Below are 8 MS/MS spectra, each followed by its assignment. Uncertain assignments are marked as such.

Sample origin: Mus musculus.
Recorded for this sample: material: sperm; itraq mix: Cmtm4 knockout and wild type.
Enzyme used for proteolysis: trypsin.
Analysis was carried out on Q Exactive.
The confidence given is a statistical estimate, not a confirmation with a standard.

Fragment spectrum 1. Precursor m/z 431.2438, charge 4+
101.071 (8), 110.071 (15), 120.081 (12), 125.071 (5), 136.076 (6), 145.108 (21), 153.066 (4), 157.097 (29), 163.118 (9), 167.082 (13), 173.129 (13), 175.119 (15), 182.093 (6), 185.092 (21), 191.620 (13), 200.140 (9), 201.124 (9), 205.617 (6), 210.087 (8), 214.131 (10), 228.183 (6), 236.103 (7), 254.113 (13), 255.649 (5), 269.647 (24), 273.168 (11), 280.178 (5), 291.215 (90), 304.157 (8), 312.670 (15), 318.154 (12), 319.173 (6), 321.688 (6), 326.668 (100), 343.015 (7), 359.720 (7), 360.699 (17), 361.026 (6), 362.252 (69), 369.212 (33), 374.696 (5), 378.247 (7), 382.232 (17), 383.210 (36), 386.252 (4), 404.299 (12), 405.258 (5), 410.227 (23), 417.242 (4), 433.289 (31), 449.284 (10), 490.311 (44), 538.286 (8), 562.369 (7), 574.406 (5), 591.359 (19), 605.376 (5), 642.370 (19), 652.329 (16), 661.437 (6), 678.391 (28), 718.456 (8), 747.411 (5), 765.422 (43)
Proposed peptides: unassigned

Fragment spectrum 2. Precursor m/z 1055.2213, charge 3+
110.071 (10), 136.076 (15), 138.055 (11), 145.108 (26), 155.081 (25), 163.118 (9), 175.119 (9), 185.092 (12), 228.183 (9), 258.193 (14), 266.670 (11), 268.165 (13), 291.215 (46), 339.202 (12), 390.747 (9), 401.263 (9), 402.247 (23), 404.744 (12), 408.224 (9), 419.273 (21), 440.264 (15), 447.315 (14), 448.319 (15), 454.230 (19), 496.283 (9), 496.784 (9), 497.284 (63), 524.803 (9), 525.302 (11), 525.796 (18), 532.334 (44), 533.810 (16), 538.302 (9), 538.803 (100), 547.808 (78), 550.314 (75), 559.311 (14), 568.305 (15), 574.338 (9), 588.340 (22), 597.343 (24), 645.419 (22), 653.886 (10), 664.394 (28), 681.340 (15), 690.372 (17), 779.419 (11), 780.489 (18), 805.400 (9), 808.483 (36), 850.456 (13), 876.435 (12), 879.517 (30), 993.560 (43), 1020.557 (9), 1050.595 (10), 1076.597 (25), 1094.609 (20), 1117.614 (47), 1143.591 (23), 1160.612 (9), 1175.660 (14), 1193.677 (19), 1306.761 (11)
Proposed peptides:
#1 [iTRAQ4plex]-K[iTRAQ4plex]DLYANTVLSGGTTMYPGIADR[Deamidated]MQK[iTRAQ4plex] (45%)
#2 [iTRAQ4plex]-K[iTRAQ4plex]DLYANTVLSGGTTMYPGLADR[Deamidated]MQK[iTRAQ4plex] (45%)
Identified fragments for the leading candidate:
110.071 10 ?
136.076 15 immonium Y
138.055 11 ?
145.108 26 cleaved tag
155.081 25 internal PG
163.118 9 ?
175.119 9 ?
185.092 12 ?
228.183 9 ?
258.193 14 ?
266.670 11 b2^2+
268.165 13 internal PGI
291.215 46 y1
339.202 12 internal PGIA
390.747 9 ?
401.263 9 y2-H2O
402.247 23 y2-NH3
404.744 12 b4^2+
408.224 9 ?
419.273 21 y2
440.264 15 b5^2+
447.315 14 ?
448.319 15 ?
454.230 19 internal PGIAD
496.283 9 ?
496.784 9 ?
497.284 63 b6^2+
524.803 9 ?
525.302 11 ?
525.796 18 ?
532.334 44 b2
533.810 16 ?
538.302 9 ?
538.803 100 b7-H2O^2+
547.808 78 b7^2+
550.314 75 y3
559.311 14 ?
568.305 15 ?
574.338 9 ?
588.340 22 b8-H2O^2+
597.343 24 b8^2+
645.419 22 b3
653.886 10 b9^2+
664.394 28 ?
681.340 15 ?
690.372 17 y4-NH3
779.419 11 ?
780.489 18 a4
805.400 9 y5-NH3
808.483 36 b4
850.456 13 ?
876.435 12 y6-NH3
879.517 30 b5
993.560 43 b6
1020.557 9 ?
1050.595 10 ?
1076.597 25 b7-H2O
1094.609 20 b7
1117.614 47 ?
1143.591 23 y9-NH3
1160.612 9 y9
1175.660 14 b8-H2O
1193.677 19 b8
1306.761 11 b9

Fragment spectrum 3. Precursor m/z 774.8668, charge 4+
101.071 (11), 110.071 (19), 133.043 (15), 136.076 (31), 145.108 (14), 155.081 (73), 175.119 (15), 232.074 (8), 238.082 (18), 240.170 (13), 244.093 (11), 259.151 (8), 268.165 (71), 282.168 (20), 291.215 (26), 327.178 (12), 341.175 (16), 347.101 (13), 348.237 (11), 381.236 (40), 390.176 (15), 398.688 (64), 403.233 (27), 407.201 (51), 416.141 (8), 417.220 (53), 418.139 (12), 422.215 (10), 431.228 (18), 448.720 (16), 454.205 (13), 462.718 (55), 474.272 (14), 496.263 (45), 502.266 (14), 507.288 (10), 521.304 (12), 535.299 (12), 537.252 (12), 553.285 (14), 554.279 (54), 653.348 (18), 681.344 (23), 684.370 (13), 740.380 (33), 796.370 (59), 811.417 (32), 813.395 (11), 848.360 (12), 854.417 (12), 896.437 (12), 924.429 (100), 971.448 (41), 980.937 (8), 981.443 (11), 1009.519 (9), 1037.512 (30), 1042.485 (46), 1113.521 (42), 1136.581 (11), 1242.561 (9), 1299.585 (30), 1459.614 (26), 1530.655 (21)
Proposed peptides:
#1 [iTRAQ4plex]-HVN[Deamidated]GQDQIVPGLYAC[Carbamidomethyl]GEAAC[Carbamidomethyl]ASVHGANR (99%)
Protein's organism: Mus musculus
Identified fragments:
101.071 11 immonium Q
110.071 19 immonium H
133.043 15 immonium C(cam)
136.076 31 immonium Y
145.108 14 cleaved tag
155.081 73 internal PG
175.119 15 y1
232.074 8 internal AC[Carbamidomethyl]
238.082 18 ?
240.170 13 ?
244.093 11 internal QD
259.151 8 ?
268.165 71 internal PGL
282.168 20 b1
291.215 26 ?
327.178 12 y6^2+
341.175 16 b5^2+
347.101 13 internal C[Carbamidomethyl]GE
348.237 11 ?
381.236 40 b2
390.176 15 b6-NH3^2+
398.688 64 b6^2+
403.233 27 ?
407.201 51 ?
416.141 8 internal N[Deamidated]GQD
417.220 53 y4
418.139 12 internal AC[Carbamidomethyl]GE
422.215 10 ?
431.228 18 internal PGLY
448.720 16 ?
454.205 13 b7-NH3^2+
462.718 55 b7^2+
474.272 14 ?
496.263 45 b3
502.266 14 internal PGLYA
507.288 10 ?
521.304 12 ?
535.299 12 ?
537.252 12 y5-NH3
553.285 14 b4
554.279 54 y5
653.348 18 y6
681.344 23 b5
684.370 13 ?
740.380 33 y7
796.370 59 b6
811.417 32 y8
813.395 11 ?
848.360 12 ?
854.417 12 ?
896.437 12 a7
924.429 100 b7
971.448 41 y9
980.937 8 y19^2+
981.443 11 y19^2+ isotope
1009.519 9 a8
1037.512 30 b8
1042.485 46 y10
1113.521 42 y11
1136.581 11 b9
1242.561 9 y12
1299.585 30 y13
1459.614 26 y14
1530.655 21 y15

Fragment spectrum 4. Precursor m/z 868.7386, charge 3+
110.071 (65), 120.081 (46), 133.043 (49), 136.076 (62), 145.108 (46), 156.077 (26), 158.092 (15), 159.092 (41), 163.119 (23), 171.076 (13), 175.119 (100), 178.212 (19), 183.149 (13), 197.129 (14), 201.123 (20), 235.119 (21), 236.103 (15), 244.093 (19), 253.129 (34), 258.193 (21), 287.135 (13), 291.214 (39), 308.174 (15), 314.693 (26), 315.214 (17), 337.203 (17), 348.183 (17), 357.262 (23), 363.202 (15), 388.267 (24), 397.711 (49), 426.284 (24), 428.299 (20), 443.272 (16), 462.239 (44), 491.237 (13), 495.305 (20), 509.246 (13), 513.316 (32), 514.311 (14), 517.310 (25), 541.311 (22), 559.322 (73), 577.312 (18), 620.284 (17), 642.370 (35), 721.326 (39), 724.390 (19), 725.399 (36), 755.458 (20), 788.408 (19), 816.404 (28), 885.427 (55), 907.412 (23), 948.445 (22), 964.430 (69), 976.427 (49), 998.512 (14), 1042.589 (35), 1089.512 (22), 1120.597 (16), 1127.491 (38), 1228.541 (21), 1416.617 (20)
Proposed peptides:
#1 [iTRAQ4plex]-LVSS[Formyl]PC[Carbamidomethyl]C[Carbamidomethyl]IVTSTYGWTANMER (70%)
#2 [iTRAQ4plex]-LVS[Formyl]SPC[Carbamidomethyl]C[Carbamidomethyl]IVTSTYGWTANMER (20%)
Protein's organism: Mus musculus
Identified fragments for the leading candidate:
110.071 65 ?
120.081 46 ?
133.043 49 immonium C(cam)
136.076 62 immonium Y
145.108 46 cleaved tag
156.077 26 ?
158.092 15 y1-NH3
159.092 41 immonium W
163.119 23 ?
171.076 13 ?
175.119 100 y1
178.212 19 ?
183.149 13 ?
197.129 14 ?
201.123 20 ?
235.119 21 ?
236.103 15 ?
244.093 19 ?
253.129 34 ?
258.193 21 b1
287.135 13 y2-NH3
291.214 39 ?
308.174 15 ?
314.693 26 ?
315.214 17 ?
337.203 17 ?
348.183 17 ?
357.262 23 b2
363.202 15 ?
388.267 24 ?
397.711 49 ?
426.284 24 b3-H2O
428.299 20 ?
443.272 16 ?
462.239 44 ?
491.237 13 ?
495.305 20 ?
509.246 13 ?
513.316 32 ?
514.311 14 ?
517.310 25 ?
541.311 22 b4-H2O
559.322 73 b4
577.312 18 ?
620.284 17 y5
642.370 35 ?
721.326 39 y6
724.390 19 ?
725.399 36 ?
755.458 20 ?
788.408 19 a6
816.404 28 b6
885.427 55 ?
907.412 23 y7
948.445 22 a7
964.430 69 y8
976.427 49 b7
998.512 14 ?
1042.589 35 ?
1089.512 22 b8
1120.597 16 ?
1127.491 38 y9
1228.541 21 y10
1416.617 20 y12

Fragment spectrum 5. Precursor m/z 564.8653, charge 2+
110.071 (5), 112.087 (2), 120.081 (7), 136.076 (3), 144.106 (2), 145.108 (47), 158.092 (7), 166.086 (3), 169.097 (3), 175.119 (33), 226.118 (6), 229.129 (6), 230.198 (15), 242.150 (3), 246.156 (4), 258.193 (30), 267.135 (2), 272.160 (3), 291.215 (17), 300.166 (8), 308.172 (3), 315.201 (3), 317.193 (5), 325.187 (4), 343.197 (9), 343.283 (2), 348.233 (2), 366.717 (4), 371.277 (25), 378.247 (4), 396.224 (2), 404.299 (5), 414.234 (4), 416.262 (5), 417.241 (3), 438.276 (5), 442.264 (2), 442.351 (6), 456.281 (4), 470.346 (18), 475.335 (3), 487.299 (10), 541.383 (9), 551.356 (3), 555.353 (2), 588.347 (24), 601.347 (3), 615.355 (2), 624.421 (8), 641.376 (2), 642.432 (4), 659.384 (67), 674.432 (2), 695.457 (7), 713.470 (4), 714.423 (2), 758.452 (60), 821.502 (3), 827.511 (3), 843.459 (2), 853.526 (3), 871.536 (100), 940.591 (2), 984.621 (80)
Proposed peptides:
#1 [iTRAQ4plex]-ILVATAVAAR (99%)
Identified fragments:
110.071 5 ?
112.087 2 immonium R-NH3
120.081 7 ?
136.076 3 ?
144.106 2 ?
145.108 47 cleaved tag
158.092 7 y1-NH3
166.086 3 ?
169.097 3 ?
175.119 33 y1
226.118 6 ?
229.129 6 y2-NH3
230.198 15 a1
242.150 3 internal AVA
246.156 4 y2
258.193 30 b1
267.135 2 ?
272.160 3 internal VAT
291.215 17 ?
300.166 8 y3-NH3
308.172 3 ?
315.201 3 ?
317.193 5 y3
325.187 4 ?
343.197 9 internal VATA
343.283 2 a2
348.233 2 ?
366.717 4 ?
371.277 25 b2
378.247 4 ?
396.224 2 ?
404.299 5 ?
414.234 4 ?
416.262 5 y4
417.241 3 ?
438.276 5 ?
442.264 2 ?
442.351 6 a3
456.281 4 ?
470.346 18 b3
475.335 3 ?
487.299 10 y5
541.383 9 b4
551.356 3 ?
555.353 2 ?
588.347 24 y6
601.347 3 ?
615.355 2 ?
624.421 8 b5-H2O
641.376 2 y7-H2O
642.432 4 b5
659.384 67 y7
674.432 2 ?
695.457 7 b6-H2O
713.470 4 b6
714.423 2 ?
758.452 60 y8
821.502 3 ?
827.511 3 ?
843.459 2 ?
853.526 3 y9-H2O
871.536 100 y9
940.591 2 ?
984.621 80 ?

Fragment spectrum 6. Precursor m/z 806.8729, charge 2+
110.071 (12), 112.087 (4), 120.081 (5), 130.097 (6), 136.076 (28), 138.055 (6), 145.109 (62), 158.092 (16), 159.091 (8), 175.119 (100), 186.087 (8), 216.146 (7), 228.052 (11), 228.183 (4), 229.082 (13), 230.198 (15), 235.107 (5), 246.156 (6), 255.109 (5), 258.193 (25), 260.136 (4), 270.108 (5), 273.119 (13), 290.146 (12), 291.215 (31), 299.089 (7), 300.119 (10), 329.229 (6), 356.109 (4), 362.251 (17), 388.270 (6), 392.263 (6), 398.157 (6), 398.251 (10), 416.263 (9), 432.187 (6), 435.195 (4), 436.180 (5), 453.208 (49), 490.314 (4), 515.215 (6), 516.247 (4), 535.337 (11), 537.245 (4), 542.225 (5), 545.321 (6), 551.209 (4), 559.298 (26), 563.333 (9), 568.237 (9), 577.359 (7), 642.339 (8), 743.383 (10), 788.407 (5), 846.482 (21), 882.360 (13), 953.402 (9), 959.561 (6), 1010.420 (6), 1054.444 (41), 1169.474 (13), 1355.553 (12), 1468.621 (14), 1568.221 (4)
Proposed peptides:
#1 [iTRAQ4plex]-LWDTAGQEDYDR (99%)
Identified fragments:
110.071 12 ?
112.087 4 immonium R-NH3
120.081 5 ?
130.097 6 ?
136.076 28 immonium Y
138.055 6 ?
145.109 62 cleaved tag
158.092 16 y1-NH3
159.091 8 immonium W
175.119 100 y1
186.087 8 internal GQ
216.146 7 ?
228.052 11 ?
228.183 4 ?
229.082 13 ?
230.198 15 a1
235.107 5 ?
246.156 6 ?
255.109 5 ?
258.193 25 b1
260.136 4 ?
270.108 5 ?
273.119 13 y2-NH3
290.146 12 y2
291.215 31 ?
299.089 7 ?
300.119 10 ?
329.229 6 ?
356.109 4 ?
362.251 17 ?
388.270 6 ?
392.263 6 ?
398.157 6 ?
398.251 10 ?
416.263 9 ?
432.187 6 ?
435.195 4 y3-H2O
436.180 5 y3-NH3
453.208 49 y3
490.314 4 ?
515.215 6 ?
516.247 4 ?
535.337 11 ?
537.245 4 ?
542.225 5 ?
545.321 6 ?
551.209 4 y4-NH3
559.298 26 b3
563.333 9 ?
568.237 9 y4
577.359 7 ?
642.339 8 b4-H2O
743.383 10 ?
788.407 5 b6
846.482 21 ?
882.360 13 y7
953.402 9 y8
959.561 6 ?
1010.420 6 ?
1054.444 41 y9
1169.474 13 y10
1355.553 12 y11
1468.621 14 ?
1568.221 4 ?

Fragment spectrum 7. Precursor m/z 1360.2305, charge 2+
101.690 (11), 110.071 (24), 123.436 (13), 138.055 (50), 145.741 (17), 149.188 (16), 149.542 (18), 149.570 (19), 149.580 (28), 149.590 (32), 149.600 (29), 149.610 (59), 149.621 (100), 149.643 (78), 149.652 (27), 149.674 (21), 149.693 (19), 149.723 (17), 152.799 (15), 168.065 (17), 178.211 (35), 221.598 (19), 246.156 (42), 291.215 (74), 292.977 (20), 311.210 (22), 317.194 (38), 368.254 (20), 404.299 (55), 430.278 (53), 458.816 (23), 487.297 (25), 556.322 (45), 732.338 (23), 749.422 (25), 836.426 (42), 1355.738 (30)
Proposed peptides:
#1 [iTRAQ4plex]-TAIGSFN[Deamidated]GALSTVPVHEMGTTVIK[iTRAQ4plex] (85%)
#2 none of these (15%)
Identified fragments:
101.690 11 ?
110.071 24 immonium H
123.436 13 ?
138.055 50 ?
145.741 17 ?
149.188 16 ?
149.542 18 ?
149.570 19 ?
149.580 28 ?
149.590 32 ?
149.600 29 ?
149.610 59 ?
149.621 100 ?
149.643 78 ?
149.652 27 ?
149.674 21 ?
149.693 19 ?
149.723 17 ?
152.799 15 ?
168.065 17 ?
178.211 35 ?
221.598 19 ?
246.156 42 b1
291.215 74 y1
292.977 20 ?
311.210 22 ?
317.194 38 b2
368.254 20 ?
404.299 55 y2
430.278 53 b3
458.816 23 ?
487.297 25 b4
556.322 45 b5-H2O
732.338 23 ?
749.422 25 ?
836.426 42 b7
1355.738 30 y11

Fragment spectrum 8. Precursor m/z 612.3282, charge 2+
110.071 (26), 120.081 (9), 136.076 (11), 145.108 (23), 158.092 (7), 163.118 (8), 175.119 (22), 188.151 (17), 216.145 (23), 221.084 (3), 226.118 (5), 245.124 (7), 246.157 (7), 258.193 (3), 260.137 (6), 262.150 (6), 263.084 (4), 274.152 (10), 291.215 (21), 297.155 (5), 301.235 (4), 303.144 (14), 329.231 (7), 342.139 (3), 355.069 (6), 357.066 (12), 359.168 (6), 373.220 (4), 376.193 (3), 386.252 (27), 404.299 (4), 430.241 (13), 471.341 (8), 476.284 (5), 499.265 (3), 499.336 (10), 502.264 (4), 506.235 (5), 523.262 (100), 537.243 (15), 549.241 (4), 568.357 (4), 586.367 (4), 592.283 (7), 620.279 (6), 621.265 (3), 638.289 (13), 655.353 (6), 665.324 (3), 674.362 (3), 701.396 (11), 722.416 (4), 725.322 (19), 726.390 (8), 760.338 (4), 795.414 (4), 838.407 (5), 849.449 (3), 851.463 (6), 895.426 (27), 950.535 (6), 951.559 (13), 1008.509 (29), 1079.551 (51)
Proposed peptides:
#1 [iTRAQ4plex]-ALGLSN[Deamidated]FNSR (99%)
Protein's organism: Mus musculus
Identified fragments:
110.071 26 ?
120.081 9 immonium F
136.076 11 ?
145.108 23 cleaved tag
158.092 7 y1-NH3
163.118 8 ?
175.119 22 y1
188.151 17 a1
216.145 23 b1
221.084 3 ?
226.118 5 ?
245.124 7 y2-NH3
246.157 7 ?
258.193 3 ?
260.137 6 ?
262.150 6 y2
263.084 4 ?
274.152 10 ?
291.215 21 ?
297.155 5 ?
301.235 4 a2
303.144 14 ?
329.231 7 b2
342.139 3 ?
355.069 6 ?
357.066 12 ?
359.168 6 y3-NH3
373.220 4 ?
376.193 3 y3
386.252 27 b3
404.299 4 ?
430.241 13 ?
471.341 8 a4
476.284 5 ?
499.265 3 ?
499.336 10 b4
502.264 4 ?
506.235 5 y4-NH3
523.262 100 y4
537.243 15 ?
549.241 4 ?
568.357 4 b5-H2O
586.367 4 b5
592.283 7 ?
620.279 6 y5-H2O
621.265 3 y5-NH3
638.289 13 y5
655.353 6 ?
665.324 3 ?
674.362 3 ?
701.396 11 b6
722.416 4 ?
725.322 19 y6
726.390 8 ?
760.338 4 ?
795.414 4 ?
838.407 5 y7
849.449 3 ?
851.463 6 ?
895.426 27 y8
950.535 6 ?
951.559 13 ?
1008.509 29 y9
1079.551 51 ?